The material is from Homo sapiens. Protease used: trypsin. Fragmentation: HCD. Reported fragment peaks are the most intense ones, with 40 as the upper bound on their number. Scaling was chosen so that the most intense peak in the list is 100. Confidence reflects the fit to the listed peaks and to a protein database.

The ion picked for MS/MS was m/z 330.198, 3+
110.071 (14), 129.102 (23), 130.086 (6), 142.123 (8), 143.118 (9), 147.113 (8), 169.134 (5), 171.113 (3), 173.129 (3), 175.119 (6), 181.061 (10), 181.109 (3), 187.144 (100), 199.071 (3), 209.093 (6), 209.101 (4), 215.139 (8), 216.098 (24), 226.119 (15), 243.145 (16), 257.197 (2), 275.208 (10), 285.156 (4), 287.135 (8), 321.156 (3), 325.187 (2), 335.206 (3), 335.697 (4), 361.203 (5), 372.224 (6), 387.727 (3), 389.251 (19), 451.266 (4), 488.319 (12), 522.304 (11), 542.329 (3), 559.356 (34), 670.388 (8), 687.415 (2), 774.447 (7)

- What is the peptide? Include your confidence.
  TISQAVNKK
Chance of being right: 99%

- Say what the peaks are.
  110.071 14 n/a
129.102 23 y1-H2O
130.086 6 y1-NH3
142.123 8 n/a
143.118 9 int(AV-CO)
147.113 8 y1
169.134 5 n/a
171.113 3 int(AV)
173.129 3 n/a
175.119 6 n/a
181.061 10 n/a
181.109 3 n/a
187.144 100 a2
199.071 3 n/a
209.093 6 n/a
209.101 4 n/a
215.139 8 b2
216.098 24 int(SQ)
226.119 15 n/a
243.145 16 int(NK)
257.197 2 y2-H2O
275.208 10 y2
285.156 4 int(AVN)
287.135 8 int(SQA)
321.156 3 n/a
325.187 2 n/a
335.206 3 n/a
335.697 4 y6-NH3(2+)
361.203 5 n/a
372.224 6 y3-NH3
387.727 3 y7(2+)
389.251 19 y3
451.266 4 n/a
488.319 12 y4
522.304 11 n/a
542.329 3 y5-NH3
559.356 34 y5
670.388 8 y6-NH3
687.415 2 y6
774.447 7 y7

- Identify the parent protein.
  Nck-associated protein 1 (NCKAP1, Q9Y2A7), residues 636 to 644.